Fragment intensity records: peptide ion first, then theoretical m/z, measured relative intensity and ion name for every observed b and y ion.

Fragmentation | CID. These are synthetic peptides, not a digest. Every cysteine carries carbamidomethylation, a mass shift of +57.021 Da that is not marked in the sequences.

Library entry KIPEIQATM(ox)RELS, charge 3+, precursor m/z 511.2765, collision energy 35
170.1232 1 b3++
219.1339 2 y2
242.1863 5 b2
291.1865 1 b5++
326.1602 1 y5++
339.2391 1 b3
348.1765 1 y3
355.2158 8 b6++
376.6840 8 y6++
390.7343 7 b7++
412.2025 8 y7++
441.2582 8 b8++
468.2816 6 b4
476.2318 19 y8++
504.2776 6 y4
581.3657 4 b5
592.8264 3 b10++
597.2952 1 y10++
645.8215 10 y11++
651.3130 5 y5
657.3477 33 b11++
702.3636 3 y12++
709.4243 3 b6
713.8898 100 b12++
752.3607 4 y6
780.4614 2 b7
823.3978 5 y7
881.5091 1 b8
951.4564 1 y8
1028.5444 1 b9

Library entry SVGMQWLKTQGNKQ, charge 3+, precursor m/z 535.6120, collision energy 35
187.1077 6 b2
195.1108 1 y3++
244.1292 1 b3
275.1714 1 y2
287.6508 1 y5++
338.1747 1 y6++
375.1697 1 b4
389.2143 1 y3
402.2221 5 y7++
446.2358 4 y4
458.7642 3 y8++
465.7469 1 b8++
503.2282 1 b5
516.2708 1 b9++
551.8038 4 y9++
574.2944 1 y5
580.3000 2 b10++
608.8108 1 b11++
615.8331 6 y10++
665.8323 1 b12++
675.3420 1 y6
681.3533 3 y11++
689.3076 1 b6
709.8641 100 y12++
729.8798 6 b13++
759.3983 1 y13++
802.3916 1 b7
803.4370 1 y7
916.5211 1 y8
930.4866 1 b8
1031.5343 1 b9
1102.6003 1 y9
1159.5929 1 b10
1330.6572 1 b12

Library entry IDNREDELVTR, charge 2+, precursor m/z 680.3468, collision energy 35
229.1183 1 b2
276.1666 1 y2
309.1845 1 y5++
314.6561 1 b5++
343.1612 1 b3
372.1696 1 b6++
375.2350 1 y3
488.3191 4 y4
493.2329 1 b8++
499.2623 1 b4
509.2698 1 y8++
566.2913 100 y9++
593.2910 1 b10++
617.3617 10 y5
623.8047 1 y10++
628.3049 1 b5
732.3887 1 y6
743.3318 7 b6
861.4312 2 y7
872.3745 3 b7
985.4585 1 b8
1017.5323 1 y8
1084.5270 2 b9
1131.5753 1 y9
1185.5746 1 b10